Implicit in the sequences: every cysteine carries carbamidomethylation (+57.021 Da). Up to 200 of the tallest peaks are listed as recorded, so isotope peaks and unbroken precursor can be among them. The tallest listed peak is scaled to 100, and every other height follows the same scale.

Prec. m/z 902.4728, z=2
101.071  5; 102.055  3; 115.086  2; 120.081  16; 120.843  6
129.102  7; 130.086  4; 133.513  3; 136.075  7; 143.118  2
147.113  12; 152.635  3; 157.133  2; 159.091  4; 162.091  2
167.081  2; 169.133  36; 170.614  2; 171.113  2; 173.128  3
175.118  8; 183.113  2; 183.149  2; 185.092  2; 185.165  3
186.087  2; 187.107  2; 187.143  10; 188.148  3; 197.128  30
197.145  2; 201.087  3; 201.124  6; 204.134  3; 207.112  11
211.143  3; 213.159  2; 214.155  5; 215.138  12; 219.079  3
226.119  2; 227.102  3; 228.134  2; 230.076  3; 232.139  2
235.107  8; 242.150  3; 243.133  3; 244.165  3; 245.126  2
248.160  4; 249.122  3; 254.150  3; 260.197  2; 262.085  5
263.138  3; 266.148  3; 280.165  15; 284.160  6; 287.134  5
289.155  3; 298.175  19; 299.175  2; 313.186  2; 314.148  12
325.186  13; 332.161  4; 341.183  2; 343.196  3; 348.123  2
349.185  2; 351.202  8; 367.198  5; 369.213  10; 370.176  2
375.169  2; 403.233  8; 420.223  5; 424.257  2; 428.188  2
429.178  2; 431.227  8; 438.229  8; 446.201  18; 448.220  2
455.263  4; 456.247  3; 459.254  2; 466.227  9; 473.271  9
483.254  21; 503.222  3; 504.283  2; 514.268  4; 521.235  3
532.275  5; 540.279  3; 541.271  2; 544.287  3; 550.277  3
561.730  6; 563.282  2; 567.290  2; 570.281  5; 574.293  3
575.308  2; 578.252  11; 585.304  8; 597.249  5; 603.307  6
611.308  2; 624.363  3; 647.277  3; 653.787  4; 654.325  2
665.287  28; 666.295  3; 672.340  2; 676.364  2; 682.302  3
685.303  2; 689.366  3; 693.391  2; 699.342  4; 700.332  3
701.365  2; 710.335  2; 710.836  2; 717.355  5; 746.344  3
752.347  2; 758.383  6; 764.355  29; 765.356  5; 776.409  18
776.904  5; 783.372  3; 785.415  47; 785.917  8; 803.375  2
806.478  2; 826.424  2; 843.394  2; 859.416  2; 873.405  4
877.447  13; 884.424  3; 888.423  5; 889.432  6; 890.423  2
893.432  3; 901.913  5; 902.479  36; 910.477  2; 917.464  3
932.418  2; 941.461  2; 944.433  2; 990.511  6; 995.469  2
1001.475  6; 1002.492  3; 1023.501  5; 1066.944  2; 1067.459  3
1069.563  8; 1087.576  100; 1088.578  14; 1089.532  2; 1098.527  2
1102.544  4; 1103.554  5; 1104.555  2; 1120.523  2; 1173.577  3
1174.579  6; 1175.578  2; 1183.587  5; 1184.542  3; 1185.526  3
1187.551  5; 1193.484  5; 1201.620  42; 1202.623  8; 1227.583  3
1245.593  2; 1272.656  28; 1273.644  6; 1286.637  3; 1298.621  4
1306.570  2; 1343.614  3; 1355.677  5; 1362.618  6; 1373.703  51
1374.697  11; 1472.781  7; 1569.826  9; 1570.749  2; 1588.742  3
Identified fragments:
147.113 y1
521.235 y4
578.252 y5
665.287 y6
764.355 y7
877.447 y8
1087.576 y10
544.287 y10²⁺
1201.620 y11
1272.656 y12
1373.703 y13
1472.781 y14
1569.826 y15
785.415 y15²⁺
235.107 b2
332.161 b3
431.227 b4
532.275 b5
603.307 b6
717.355 b7
129.102 y1-H2O
130.086 y1-NH3
446.201 y3-H2O
503.222 y4-H2O
647.277 y6-H2O
746.344 y7-H2O
1069.563 y10-H2O
776.409 y15-H2O²⁺
314.148 b3-H2O
514.268 b5-H2O
585.304 b6-H2O
699.342 b7-H2O
700.332 b7-NH3
207.112 a2
403.233 a4
504.283 a5
167.081 int. SP-H2O
169.133 int. PV-CO
173.128 int. VT-CO
183.113 int. VT-H2O
183.149 int. PL-CO
185.092 int. SP
185.165 int. IV-CO
186.087 int. AN
187.107 int. VS
197.128 int. PV
201.124 int. VT
211.143 int. PL
213.159 int. IV
266.148 int. SPV-H2O
280.165 int. PVT-H2O
284.160 int. SPV
287.134 int. TAN
298.175 int. PVT
325.186 int. NPL
369.213 int. PVTA
483.254 int. PVTAN
120.081 Imm-F
159.091 Imm-W
666.295 y6+i
765.356 y7+i
776.904 y15-H2O²⁺+i
785.917 y15²⁺+i
1088.578 y10+i
1202.623 y11+i
1374.697 y13+i
First choice: FSPVTANPLIVSGGW(+15.99)DK (uncertain, 40%); none of these (uncertain, 60%)
Measured neutral mass: 1802.931 Da

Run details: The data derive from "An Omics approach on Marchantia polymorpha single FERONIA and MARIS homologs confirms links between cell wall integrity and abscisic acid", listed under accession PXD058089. Sample origin: Marchantia polymorpha. Sample details: run type: fraction series; material: thallus with rhizoids; pooled conditions: Tak-1, Tak-2, Mpfer-1, Mpmri-1; extract: strong cation exchange fractionation; fraction: SCX fraction 5. Proteins were subjected to digestion with trypsin. Spectra were recorded on Q Exactive Plus using HCD fragmentation.